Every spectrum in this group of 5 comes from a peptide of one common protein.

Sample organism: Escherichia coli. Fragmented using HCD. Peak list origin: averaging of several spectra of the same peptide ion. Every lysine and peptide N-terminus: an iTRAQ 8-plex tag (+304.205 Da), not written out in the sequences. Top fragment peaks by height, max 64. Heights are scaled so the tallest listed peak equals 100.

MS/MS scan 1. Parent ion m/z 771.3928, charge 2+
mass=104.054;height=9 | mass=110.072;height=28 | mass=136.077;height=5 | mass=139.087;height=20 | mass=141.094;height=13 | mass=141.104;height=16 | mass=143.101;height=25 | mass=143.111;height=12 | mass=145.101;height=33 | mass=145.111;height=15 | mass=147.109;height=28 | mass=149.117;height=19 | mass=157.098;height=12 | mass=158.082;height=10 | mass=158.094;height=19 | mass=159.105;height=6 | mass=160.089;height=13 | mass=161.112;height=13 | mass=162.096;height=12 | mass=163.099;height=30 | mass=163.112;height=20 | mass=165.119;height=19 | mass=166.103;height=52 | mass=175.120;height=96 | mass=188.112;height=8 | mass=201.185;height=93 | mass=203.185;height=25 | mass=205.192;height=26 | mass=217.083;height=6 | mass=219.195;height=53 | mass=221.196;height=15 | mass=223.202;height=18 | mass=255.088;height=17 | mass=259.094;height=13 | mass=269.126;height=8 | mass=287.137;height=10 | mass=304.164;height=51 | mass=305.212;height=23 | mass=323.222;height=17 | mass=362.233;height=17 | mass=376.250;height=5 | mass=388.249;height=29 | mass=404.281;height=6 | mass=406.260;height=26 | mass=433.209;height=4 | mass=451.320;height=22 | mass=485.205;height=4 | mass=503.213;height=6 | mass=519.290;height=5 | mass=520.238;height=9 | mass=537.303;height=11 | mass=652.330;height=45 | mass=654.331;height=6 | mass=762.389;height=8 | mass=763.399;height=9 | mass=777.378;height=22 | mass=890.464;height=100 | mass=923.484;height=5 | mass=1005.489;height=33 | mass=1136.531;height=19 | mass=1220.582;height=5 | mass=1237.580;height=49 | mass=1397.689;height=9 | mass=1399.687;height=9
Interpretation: TMN[Deamidated]LGTVSEER, 99%
Interpreted peaks:
mz,ion
104.05,imm(M)
158.09,y1-NH3
175.12,y1
287.14,y2-NH3
304.16,y2
305.21,tag ion
406.26,b1
433.21,y3
503.21,y4-NH3
519.29,b2-H2O
520.24,y4
537.30,b2
652.33,b3
762.39,p-H2O²⁺
777.38,y7
890.46,y8
923.48,b6
1005.49,y9
1136.53,y10

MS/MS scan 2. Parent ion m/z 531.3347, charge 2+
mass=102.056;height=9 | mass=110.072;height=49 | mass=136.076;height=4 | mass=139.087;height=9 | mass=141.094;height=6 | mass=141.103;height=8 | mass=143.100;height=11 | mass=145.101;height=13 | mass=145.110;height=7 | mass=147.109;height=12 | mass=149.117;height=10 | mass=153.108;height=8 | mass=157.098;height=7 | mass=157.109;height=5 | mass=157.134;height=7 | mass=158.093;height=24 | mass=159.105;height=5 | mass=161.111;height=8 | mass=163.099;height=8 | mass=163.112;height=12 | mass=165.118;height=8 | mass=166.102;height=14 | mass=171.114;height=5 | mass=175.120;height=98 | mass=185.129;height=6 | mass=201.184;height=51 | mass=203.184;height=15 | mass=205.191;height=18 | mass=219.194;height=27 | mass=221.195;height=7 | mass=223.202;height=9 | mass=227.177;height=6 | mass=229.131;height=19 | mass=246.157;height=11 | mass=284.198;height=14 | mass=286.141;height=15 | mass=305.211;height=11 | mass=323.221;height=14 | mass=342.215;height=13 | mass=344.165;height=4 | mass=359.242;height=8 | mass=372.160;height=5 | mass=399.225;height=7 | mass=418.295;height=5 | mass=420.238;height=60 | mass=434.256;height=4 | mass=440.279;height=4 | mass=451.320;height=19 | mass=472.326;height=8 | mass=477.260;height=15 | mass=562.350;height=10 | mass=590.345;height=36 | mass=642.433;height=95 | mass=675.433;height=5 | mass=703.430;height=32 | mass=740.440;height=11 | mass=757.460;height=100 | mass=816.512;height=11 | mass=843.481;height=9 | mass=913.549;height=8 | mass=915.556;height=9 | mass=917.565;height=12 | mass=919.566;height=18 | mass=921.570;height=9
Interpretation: N[Deamidated]GLLLAR, 99%
Interpreted peaks:
mz,ion
157.11,y1-H2O
157.13,LA-CO internal
158.09,y1-NH3
171.11,GL internal
175.12,y1
185.13,LA internal
227.18,LL internal
229.13,y2-NH3
246.16,y2
284.20,GLL internal
305.21,tag ion
342.22,y3-NH3
359.24,y3
420.24,b1
472.33,y4
477.26,b2
562.35,a3
590.35,b3
642.43,y6
675.43,a4
703.43,b4
816.51,b5

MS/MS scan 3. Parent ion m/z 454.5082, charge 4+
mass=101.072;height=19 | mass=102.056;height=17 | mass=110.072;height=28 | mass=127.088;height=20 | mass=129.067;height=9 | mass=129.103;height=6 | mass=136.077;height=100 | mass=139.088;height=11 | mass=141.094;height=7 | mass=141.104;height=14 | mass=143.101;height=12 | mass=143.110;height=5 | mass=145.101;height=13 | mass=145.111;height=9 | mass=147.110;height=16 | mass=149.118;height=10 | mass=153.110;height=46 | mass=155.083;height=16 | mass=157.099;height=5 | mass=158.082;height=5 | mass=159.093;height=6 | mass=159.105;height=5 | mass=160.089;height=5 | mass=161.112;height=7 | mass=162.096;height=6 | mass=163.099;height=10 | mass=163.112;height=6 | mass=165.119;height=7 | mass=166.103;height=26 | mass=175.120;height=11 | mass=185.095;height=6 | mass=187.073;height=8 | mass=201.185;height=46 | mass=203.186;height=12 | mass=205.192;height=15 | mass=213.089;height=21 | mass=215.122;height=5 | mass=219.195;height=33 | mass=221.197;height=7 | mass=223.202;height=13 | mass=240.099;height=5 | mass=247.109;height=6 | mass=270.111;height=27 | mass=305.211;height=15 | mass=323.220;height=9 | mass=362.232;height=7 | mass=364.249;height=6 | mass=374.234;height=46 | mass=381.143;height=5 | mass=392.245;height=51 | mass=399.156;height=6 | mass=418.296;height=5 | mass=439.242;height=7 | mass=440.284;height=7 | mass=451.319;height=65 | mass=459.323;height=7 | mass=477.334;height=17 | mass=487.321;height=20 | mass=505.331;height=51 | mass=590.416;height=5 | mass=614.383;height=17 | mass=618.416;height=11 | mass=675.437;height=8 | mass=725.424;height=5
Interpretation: SLIGPDGEQYK, 99%
Interpreted peaks:
mz,ion
101.07,imm(Q)
102.06,imm(E)
136.08,imm(Y)
270.11,GPD internal
305.21,tag ion
364.25,a1
392.25,b1
399.16,PDGE internal
451.32,y1
477.33,a2
487.32,b2-H2O
505.33,b2
590.42,a3
614.38,y2
618.42,b3
675.44,b4

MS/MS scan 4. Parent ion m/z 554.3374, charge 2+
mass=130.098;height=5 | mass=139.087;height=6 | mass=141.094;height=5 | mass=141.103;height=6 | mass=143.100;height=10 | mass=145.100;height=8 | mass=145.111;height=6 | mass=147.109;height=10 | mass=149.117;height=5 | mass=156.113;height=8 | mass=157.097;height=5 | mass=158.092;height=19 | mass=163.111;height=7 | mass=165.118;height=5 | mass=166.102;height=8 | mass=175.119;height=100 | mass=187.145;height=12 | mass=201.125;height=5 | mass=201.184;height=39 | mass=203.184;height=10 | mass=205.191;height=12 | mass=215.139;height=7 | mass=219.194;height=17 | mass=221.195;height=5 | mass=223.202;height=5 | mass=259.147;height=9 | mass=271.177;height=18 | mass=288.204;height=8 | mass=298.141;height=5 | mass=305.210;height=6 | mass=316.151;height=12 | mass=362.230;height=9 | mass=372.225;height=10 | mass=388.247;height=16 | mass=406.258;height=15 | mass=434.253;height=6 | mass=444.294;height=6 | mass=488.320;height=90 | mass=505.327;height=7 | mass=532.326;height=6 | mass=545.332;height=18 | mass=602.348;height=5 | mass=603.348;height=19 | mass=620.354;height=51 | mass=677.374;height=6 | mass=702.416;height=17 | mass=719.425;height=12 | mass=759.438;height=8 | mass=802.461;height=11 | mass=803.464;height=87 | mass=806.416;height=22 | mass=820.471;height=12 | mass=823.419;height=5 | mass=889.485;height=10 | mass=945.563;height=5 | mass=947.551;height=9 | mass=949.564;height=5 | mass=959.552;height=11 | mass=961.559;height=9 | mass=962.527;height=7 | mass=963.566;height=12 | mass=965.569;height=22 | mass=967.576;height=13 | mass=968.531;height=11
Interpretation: TVDVTIR, 99%
Interpreted peaks:
mz,ion
158.09,y1-NH3
175.12,y1
187.15,TI-CO internal
201.13,VT internal
215.14,TI internal
271.18,y2-NH3
288.20,y2
298.14,DVT-H2O internal
305.21,tag ion
316.15,DVT internal
372.23,y3-NH3
406.26,b1
488.32,y4
505.33,b2
545.33,p-H2O²⁺
602.35,b3-H2O
603.35,y5
620.35,b3
702.42,y6
719.43,b4
802.46,b5-H2O
820.47,b5

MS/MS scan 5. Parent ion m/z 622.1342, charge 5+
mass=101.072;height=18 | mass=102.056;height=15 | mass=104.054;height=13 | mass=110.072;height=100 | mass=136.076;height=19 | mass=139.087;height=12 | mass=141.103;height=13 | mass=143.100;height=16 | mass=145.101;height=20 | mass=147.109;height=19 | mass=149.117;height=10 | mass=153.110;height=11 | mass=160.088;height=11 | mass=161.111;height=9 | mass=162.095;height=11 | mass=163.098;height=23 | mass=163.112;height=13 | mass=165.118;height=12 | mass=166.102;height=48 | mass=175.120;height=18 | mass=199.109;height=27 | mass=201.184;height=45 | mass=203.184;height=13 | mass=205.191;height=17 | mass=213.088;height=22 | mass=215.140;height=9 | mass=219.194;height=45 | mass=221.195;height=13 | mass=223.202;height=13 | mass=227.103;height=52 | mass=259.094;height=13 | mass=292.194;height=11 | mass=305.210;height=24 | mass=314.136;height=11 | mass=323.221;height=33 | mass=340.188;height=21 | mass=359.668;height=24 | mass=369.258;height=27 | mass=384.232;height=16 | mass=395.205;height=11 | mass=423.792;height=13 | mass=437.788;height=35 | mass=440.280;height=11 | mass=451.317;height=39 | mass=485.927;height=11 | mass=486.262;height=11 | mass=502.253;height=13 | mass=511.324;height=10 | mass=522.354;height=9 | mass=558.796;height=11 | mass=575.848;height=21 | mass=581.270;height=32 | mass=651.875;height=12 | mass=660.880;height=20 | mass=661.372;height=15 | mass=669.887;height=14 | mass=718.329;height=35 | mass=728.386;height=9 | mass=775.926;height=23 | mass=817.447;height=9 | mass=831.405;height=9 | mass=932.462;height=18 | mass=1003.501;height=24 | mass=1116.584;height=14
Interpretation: KHFESTPDTPEIIATIHGEGYR, 99%
Interpreted peaks:
mz,ion
102.06,imm(E)
110.07,imm(H)
136.08,imm(Y)
175.12,y1
199.11,TP internal
213.09,PD internal
215.14,TI internal
227.10,PE internal
292.19,b2³⁺
305.21,tag ion
314.14,TPD internal
340.19,PEI internal
359.67,y6²⁺
369.26,b1²⁺
384.23,b4³⁺
395.21,y3
437.79,b2²⁺
485.93,y13³⁺
486.26,y13³⁺+i
502.25,y9²⁺
511.32,b3²⁺
558.80,y10²⁺
575.85,b4²⁺
581.27,y5
660.88,b6-H2O²⁺
661.37,b6-NH3²⁺
669.89,b6²⁺
718.33,y6
728.39,y13²⁺
775.93,b8²⁺
817.45,b9-H2O²⁺
831.41,y7
932.46,y8
1003.50,y9
1116.58,y10

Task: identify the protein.
Aerobic respiration control protein ArcA (arcA, P0A9Q1).

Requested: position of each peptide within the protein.
NGLLLAR (61-67), TMNLGTVSEER (121-131), SLIGPDGEQYK (150-160), TVDVTIR (200-206), KHFESTPDTPEIIATIHGEGYR (210-231).

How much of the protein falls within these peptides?
58 of 238 residues covered (24%).